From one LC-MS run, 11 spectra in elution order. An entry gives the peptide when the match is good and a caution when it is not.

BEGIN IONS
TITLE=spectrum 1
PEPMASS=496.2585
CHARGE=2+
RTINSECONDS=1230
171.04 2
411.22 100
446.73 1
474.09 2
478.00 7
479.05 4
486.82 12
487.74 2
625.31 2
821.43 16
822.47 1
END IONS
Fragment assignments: b2 = 171.04, y7 2+ = 411.22, parent-H2O 2+ = 486.82, y7 = 821.43, y7 13C = 822.47
Peptide call: VAPVYEGEK
How sure: 90%
Order not shown by the fragments: V1-A2, P3-K9

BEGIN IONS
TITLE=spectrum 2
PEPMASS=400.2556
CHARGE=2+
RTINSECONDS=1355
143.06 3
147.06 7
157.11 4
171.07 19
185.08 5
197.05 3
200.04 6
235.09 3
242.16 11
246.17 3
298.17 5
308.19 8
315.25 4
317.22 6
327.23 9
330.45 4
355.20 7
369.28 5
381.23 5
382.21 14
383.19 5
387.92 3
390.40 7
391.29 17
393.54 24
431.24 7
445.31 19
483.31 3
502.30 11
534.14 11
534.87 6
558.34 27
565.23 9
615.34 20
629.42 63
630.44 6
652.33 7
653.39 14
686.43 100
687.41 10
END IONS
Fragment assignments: a2 = 143.06, y1 = 147.06, b2 = 171.07, b3 = 242.16, y2 = 246.17, y6 2+ = 315.25, y3 = 317.22, a4 = 327.23, b4 = 355.20, parent-H2O 2+ = 391.29, y4 = 445.31, b5 = 483.31, y5 = 558.34, y6 = 629.42, y6 13C = 630.44, b7 = 653.39, y7 = 686.43, y7 13C = 687.41
Peptide call: IGAIQAVK
How sure: 99%
Order not shown by the fragments: none

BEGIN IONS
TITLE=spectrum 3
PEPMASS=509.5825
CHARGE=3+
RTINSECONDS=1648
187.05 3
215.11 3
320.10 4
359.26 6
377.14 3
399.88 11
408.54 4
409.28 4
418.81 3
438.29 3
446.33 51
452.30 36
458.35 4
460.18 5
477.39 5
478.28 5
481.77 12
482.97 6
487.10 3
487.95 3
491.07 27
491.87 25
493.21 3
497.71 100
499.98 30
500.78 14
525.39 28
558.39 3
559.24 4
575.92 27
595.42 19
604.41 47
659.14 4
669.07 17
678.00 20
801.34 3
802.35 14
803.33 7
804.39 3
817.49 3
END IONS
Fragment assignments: b3 = 320.10, b4 = 377.14, y12 3+ = 452.30, b5-H2O = 460.18, y8 2+ = 481.77, y9 2+ = 525.39, y10 2+ = 575.92, y11-H2O 2+ = 595.42, y11 2+ = 604.41, y12-H2O 2+ = 669.07, y12 2+ = 678.00
Peptide call: GDFGTSYQSGRPVR
How sure: 90%
Order not shown by the fragments: G1-D2, Y7-R14

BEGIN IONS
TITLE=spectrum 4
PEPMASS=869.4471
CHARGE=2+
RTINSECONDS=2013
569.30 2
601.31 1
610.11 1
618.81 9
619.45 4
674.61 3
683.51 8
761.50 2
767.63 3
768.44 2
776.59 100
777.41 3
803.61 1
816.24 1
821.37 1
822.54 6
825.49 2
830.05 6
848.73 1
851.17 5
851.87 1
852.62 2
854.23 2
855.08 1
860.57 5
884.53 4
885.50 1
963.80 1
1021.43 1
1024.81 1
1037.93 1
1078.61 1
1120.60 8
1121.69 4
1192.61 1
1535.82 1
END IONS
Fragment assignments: y10 2+ = 569.30, y11 2+ = 618.81, y12 2+ = 683.51, y14-H2O 2+ = 767.63, y14 2+ = 776.59, parent-H2O 2+ = 860.57, y8 = 884.53, y8 13C = 885.50, y10-NH3 = 1120.60, y10-NH3 13C = 1121.69
Peptide call: ADGEEVPRPLQASNVR
How sure: 90%
Order not shown by the fragments: A1-D2, G3-E4, P7-R8, P9-R16

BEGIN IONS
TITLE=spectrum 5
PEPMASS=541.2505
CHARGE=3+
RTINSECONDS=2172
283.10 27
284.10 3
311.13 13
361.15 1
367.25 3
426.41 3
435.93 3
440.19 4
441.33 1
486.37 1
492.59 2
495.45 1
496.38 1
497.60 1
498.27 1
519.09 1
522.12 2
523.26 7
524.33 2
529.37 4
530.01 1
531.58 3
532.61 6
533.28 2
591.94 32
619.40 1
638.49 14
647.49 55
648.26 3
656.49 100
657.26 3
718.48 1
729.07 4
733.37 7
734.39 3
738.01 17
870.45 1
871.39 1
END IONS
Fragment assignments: a2 = 283.10, b2 = 311.13, y6 2+ = 367.25, y7 2+ = 435.93, b3 = 440.19, b3 13C = 441.33, b4-H2O = 523.26, b4-H2O 13C = 524.33, y10 2+ = 591.94, b5 = 638.49, y11-H2O 2+ = 647.49, y11 2+ = 656.49, y6 = 733.37, y12 2+ = 738.01
Peptide call: FYETPNHPFQGER
How sure: 99%
Order not shown by the fragments: T4-P5, P8-R13

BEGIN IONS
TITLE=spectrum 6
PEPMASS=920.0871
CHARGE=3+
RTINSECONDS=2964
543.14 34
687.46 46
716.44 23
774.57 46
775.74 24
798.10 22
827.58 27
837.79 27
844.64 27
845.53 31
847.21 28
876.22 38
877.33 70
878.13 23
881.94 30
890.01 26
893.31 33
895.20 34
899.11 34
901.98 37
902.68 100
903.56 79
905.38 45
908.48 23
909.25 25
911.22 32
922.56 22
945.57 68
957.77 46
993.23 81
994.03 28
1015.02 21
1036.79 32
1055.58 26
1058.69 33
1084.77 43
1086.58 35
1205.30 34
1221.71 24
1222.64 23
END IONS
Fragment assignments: y7 = 687.46, y8 = 774.57, y8 13C = 775.74, y9-H2O = 827.58, y9 = 845.53, b8 = 847.21, b20 2+ = 957.77, b21 2+ = 993.23, b22 2+ = 1036.79, y23-H2O 2+ = 1055.58, y12 = 1084.77, b11 = 1086.58, y26 2+ = 1205.30
Peptide call: M[+15.9949]DSPPSTDPAASALDSDPAAASPSASGLR
How sure: 90%
Order not shown by the fragments: M1-S3, P4-D8, P9-A11, S12-D17, P18-A20, P23-R29

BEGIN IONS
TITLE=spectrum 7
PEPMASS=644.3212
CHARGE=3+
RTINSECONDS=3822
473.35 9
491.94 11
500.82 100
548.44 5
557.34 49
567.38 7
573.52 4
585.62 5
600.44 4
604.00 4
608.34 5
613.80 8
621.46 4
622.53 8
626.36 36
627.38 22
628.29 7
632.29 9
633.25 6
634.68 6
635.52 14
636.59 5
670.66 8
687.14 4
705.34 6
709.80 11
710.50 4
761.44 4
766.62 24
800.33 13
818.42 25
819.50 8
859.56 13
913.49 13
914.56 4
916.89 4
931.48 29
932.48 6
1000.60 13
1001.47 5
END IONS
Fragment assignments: y9-H2O 2+ = 491.94, y9 2+ = 500.82, y10 2+ = 557.34, y5 = 573.52, y11 2+ = 613.80, b6 = 705.34, b7-H2O = 800.33, b7 = 818.42, b7 13C = 819.50, b8-H2O = 913.49, b8-H2O 13C = 914.56, b8 = 931.48, b8 13C = 932.48, y9 = 1000.60, y9 13C = 1001.47
Peptide call: TEMTELLLPNDTNNLGR
How sure: 90%
Order not shown by the fragments: T1-L6, P9-T12, N13-R17

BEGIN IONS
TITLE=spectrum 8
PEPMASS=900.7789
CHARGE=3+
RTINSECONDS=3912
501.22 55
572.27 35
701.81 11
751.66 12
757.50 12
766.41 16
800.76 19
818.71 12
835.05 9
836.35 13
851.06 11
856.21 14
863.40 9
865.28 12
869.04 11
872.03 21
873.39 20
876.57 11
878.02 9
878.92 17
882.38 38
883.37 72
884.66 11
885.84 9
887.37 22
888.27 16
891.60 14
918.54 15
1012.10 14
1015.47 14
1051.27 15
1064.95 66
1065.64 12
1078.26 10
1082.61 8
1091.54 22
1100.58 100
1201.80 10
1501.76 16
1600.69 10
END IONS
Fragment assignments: y4 = 501.22, y5 = 572.27, b14 2+ = 701.81, b15 2+ = 751.66, b16 2+ = 800.76, b17 2+ = 836.35, b18 2+ = 872.03, b9-NH3 = 873.39, b21 2+ = 1015.47, b22 2+ = 1064.95, y11-H2O = 1082.61, b23-H2O 2+ or a11 = 1091.54, y11 or b23 2+ = 1100.58, b15 = 1501.76, b16 = 1600.69
Peptide call: NM[+15.9949]ITGASQADNAVLVVAADDGVAPQTR
How sure: 60%
Lower-ranked matches: anything else (prob. 40%)

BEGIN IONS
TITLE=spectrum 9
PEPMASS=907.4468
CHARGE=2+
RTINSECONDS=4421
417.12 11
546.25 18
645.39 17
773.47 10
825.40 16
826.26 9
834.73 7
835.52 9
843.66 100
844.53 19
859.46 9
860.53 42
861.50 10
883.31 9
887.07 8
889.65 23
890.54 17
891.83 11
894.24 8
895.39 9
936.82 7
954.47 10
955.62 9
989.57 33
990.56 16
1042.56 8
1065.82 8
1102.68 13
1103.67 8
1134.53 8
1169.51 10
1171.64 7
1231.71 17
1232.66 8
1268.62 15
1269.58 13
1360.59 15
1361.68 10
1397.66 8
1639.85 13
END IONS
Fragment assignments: y3 = 417.12, y4 = 546.25, y5 = 645.39, y6 = 773.47, b8 = 825.40, b8 13C = 826.26, y14-H2O 2+ = 834.73, y14 2+ = 843.66, y7 = 860.53, y7 13C = 861.50, b9 = 954.47, y8 = 989.57, y8 13C = 990.56, y9 = 1102.68, y9 13C = 1103.67, b11 = 1169.51, y10 = 1231.71, y10 13C = 1232.66, b12 = 1268.62, b12 13C = 1269.58, y11 = 1360.59, y11 13C = 1361.68, b13 = 1397.66, b15 = 1639.85
Peptide call: GAPDIEELESQVEELR
How sure: 99%
Order not shown by the fragments: G1-A2, P3-I5, E14-L15

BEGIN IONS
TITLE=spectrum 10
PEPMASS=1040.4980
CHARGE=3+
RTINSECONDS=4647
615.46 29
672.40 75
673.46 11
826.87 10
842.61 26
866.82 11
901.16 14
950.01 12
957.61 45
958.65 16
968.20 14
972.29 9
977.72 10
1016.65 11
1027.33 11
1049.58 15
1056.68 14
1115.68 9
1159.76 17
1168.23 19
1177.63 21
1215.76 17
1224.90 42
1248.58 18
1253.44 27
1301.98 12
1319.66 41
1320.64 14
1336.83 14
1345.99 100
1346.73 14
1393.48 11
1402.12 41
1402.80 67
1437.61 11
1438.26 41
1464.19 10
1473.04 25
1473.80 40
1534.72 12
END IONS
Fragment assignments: y6 = 615.46, y7 = 672.40, y7 13C = 673.46, y9 = 842.61, y18 2+ = 901.16, y10 = 957.61, y10 13C = 958.65, b19 2+ = 968.20, y20 2+ = 972.29, y21-H2O 2+ = 1027.33, b10 = 1049.58, y11 = 1056.68, b23 2+ = 1168.23, b11 = 1177.63, b24-H2O 2+ = 1215.76, b24 2+ = 1224.90, b12 = 1248.58, b25 2+ = 1253.44, b13 = 1319.66, b13 13C = 1320.64, b27-H2O 2+ = 1336.83, b27 2+ = 1345.99, b28-H2O 2+ = 1393.48, b28 2+ = 1402.12, b15 = 1534.72
Peptide call: EAGFESVDDVQAASQSELAEVDGIGNALAAR
How sure: 90%
Order not shown by the fragments: E1-V10, S14-Q15, S16-A19, N26-A27, A29-R31

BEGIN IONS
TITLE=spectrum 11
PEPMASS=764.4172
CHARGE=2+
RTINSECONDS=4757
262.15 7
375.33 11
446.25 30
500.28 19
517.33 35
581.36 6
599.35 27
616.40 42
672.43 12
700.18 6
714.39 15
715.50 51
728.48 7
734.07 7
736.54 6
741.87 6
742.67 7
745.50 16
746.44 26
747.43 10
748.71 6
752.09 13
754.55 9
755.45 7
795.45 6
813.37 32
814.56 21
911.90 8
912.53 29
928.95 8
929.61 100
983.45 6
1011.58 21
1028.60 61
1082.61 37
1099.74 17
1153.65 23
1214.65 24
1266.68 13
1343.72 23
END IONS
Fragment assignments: y2 = 262.15, y3 = 375.33, y4 = 446.25, b5 = 500.28, y5 = 517.33, b6-H2O = 581.36, b6 = 599.35, y6 = 616.40, y13 2+ = 672.43, b7 = 714.39, y7 = 715.50, b8-H2O = 795.45, b8 = 813.37, y8 = 814.56, b9 = 912.53, y9 = 929.61, b10 = 1011.58, y10 = 1028.60, b11 = 1082.61, y11 = 1099.74, b12 = 1153.65, y12 = 1214.65, b13 = 1266.68, y13 = 1343.72
Peptide call: AIEDAVDVVVAAIDK
How sure: 99%
Order not shown by the fragments: A1-I2, D14-K15

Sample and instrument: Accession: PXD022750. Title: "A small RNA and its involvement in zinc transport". Taxonomy: Haloferax volcanii. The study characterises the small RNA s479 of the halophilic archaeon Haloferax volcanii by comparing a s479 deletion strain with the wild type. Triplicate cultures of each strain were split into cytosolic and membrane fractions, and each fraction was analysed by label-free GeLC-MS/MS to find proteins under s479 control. Conditions of this sample: strain: H66; genotype: wild type; material: cells; extract: cytosolic fraction; medium: Hv-Ca medium with uracil; time: exponential phase (OD650 0.6-0.74). Digested with trypsin. Data were collected with CID fragmentation on LTQ Orbitrap Velos. The fragment scans are low resolution (about ±0.5 m/z).